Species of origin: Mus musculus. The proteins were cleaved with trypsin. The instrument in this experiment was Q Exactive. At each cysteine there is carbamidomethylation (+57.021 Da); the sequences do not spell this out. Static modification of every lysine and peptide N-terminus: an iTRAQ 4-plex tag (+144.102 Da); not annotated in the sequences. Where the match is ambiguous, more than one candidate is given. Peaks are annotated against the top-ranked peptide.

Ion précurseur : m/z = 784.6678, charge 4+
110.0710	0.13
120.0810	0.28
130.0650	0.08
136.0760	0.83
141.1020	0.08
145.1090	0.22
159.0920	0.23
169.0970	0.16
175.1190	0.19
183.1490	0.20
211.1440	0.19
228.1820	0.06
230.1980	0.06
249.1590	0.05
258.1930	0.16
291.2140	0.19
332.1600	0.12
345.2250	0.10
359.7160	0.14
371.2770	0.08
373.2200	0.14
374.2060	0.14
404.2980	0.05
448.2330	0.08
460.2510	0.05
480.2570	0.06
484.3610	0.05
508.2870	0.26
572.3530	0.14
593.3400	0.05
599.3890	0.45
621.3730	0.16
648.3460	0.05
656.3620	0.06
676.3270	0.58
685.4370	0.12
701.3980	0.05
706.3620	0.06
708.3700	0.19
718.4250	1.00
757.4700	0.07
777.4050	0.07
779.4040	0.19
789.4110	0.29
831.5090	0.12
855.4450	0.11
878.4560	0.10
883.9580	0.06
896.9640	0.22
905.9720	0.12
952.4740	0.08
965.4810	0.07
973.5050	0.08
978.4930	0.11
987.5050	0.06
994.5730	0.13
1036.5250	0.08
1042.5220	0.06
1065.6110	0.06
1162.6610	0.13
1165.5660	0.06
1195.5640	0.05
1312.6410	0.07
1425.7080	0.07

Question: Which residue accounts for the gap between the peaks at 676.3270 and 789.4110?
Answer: Subtraction gives 113.0840, which matches the residue mass of leucine or isoleucine (L/I) (113.0841).

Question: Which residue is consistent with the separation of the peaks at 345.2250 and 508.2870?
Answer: gap=163.0620; residue=tyrosine (Y); residue mass=163.0633

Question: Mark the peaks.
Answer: 175.1190 y1; 345.2250 y3; 508.2870 y4; 621.3730 y5; 718.4250 y6; 359.7160 y6^2; 831.5090 y7; 994.5730 y8; 1065.6110 y9; 1162.6610 y10; 258.1930 b1; 373.2200 b2; 460.2510 b3; 676.3270 b5; 789.4110 b6; 952.4740 b7; 1195.5640 b9; 855.4450 b12^2; 905.9720 b13^2; 987.5050 b14^2; 701.3980 y6-17; 896.9640 b13-18^2; 978.4930 b14-18^2; 230.1980 a1; 141.1020 int PA-28; 169.0970 int PA; 183.1490 int LP-28; 211.1440 int LP; 332.1600 int YPA; 374.2060 int YLP; 136.0760 imm(Y); 145.1090 whole tag

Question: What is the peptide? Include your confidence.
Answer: LDSTDIYNELKETYPAYLPLYVAR
Conf.: very high
Competing matches: n/a

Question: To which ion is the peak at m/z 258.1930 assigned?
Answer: The m/z 258.1930 peak is b1, meaning the first residue (L), charge 1+.

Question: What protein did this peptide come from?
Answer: Tripeptidyl-peptidase 2 (Tpp2, Q64514), residues 1049 to 1072.

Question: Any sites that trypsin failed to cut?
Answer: Yes, 1; the enzyme did not cut after K11.

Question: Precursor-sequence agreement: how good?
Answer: By calculation the m/z is 784.6678, which means an error of 0.0 ppm.